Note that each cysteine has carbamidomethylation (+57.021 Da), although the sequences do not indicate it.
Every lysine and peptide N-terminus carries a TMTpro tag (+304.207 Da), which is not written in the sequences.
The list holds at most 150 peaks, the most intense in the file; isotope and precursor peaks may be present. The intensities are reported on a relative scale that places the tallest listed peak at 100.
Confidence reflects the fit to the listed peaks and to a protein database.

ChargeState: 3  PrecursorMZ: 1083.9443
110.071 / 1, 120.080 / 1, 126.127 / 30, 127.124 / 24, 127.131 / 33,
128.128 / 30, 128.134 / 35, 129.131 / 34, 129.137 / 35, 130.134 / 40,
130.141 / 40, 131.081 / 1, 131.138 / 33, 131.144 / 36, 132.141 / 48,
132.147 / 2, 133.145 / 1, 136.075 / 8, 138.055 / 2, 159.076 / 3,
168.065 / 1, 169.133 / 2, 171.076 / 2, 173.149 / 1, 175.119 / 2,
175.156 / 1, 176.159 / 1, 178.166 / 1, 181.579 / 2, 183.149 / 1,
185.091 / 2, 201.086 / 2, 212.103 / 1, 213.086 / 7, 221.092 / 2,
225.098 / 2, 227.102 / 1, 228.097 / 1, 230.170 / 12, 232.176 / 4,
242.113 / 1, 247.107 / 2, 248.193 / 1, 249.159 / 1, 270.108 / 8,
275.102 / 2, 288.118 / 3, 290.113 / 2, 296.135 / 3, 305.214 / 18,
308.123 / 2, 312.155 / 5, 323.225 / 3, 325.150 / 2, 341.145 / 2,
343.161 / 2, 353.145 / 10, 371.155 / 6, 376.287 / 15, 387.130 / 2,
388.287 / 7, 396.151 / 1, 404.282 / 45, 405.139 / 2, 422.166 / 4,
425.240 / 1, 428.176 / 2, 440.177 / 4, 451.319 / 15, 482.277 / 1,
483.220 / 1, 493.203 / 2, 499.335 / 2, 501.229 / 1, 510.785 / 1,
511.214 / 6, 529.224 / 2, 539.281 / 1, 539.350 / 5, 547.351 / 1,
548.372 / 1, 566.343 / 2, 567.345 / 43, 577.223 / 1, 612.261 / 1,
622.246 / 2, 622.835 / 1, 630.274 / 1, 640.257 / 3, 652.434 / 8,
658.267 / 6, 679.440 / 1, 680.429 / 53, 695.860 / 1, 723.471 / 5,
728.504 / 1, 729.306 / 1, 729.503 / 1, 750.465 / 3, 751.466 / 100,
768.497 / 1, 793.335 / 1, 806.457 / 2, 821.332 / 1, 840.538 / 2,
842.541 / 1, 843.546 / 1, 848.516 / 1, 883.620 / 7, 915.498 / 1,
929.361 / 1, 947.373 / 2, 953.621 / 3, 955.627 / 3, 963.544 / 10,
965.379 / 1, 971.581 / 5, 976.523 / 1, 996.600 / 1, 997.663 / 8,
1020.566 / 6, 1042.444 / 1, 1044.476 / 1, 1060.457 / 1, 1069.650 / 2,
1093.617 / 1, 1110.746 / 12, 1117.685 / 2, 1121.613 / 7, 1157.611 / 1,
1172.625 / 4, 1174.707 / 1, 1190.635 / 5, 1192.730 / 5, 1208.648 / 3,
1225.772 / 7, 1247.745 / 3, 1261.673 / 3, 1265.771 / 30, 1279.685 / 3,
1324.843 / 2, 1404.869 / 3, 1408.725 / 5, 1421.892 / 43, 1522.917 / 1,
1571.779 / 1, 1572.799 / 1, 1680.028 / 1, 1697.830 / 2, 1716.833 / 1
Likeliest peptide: VYLAPDGTSAEYGSIPVDINKK, 0.99
Calculated monoisotopic mass: 3248.8114 Da | Matched intensity: 82% | Order not fixed by the main ion series: G13-I15
What each peak is: 451.319 = y1 +K, 883.620 = y2 +K, 997.663 = y3 +N, 499.335 = y3^2, 1110.746 = y4 +I, 1225.772 = y5 +D, 1324.843 = y6 +V, 1421.892 = y7 +P, 404.282 = b1 +V, 567.345 = b2 +Y, 680.429 = b3 +L, 751.466 = b4 +A, 848.516 = b5 +P, 963.544 = b6 +D, 1020.566 = b7 +G, 1121.613 = b8 +T, 1208.648 = b9 +S, 1279.685 = b10 +A, 1408.725 = b11 +E, 1571.779 = b12 +Y, 1404.869 = y7-NH3, 1190.635 = b9-H2O, 1261.673 = b10-H2O, 1697.830 = b14-H2O, 376.287 = a1, 539.350 = a2, 652.434 = a3, 723.471 = a4, 1093.617 = a8, 131.081 = int. GT-CO, 159.076 = int. GT, 185.091 = int. PD-CO, 201.086 = int. AE, 213.086 = int. PD, 221.092 = int. YG, 270.108 = int. PDG, 288.118 = int. SAE, 290.113 = int. YGS-H2O, 308.123 = int. YGS, 312.155 = int. PVD, 341.145 = int. APDG, 343.161 = int. DIN, 371.155 = int. PDGT, 425.240 = int. IPVD, 529.224 = int. PDGTSA, 539.281 = int. PVDIN, 547.351 = int. NK, 971.581 = int. PVDINK, 136.075 = immonium Y, 305.214 = intact tag, 126.127 = tag reporter, 127.124 = tag reporter, 127.131 = tag reporter, 128.128 = tag reporter, 128.134 = tag reporter, 129.131 = tag reporter, 129.137 = tag reporter, 130.134 = tag reporter, 130.141 = tag reporter, 131.138 = tag reporter, 131.144 = tag reporter, 132.141 = tag reporter, 132.147 = tag reporter, 133.145 = tag reporter

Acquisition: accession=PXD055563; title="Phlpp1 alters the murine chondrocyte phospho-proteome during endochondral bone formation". The sample was sourced from Mus musculus. Sample conditions: material: chondrocytes; extract: total protein (unenriched); fraction: 09. Proteins were digested with trypsin. Instrument of acquisition: Orbitrap Fusion Lumos.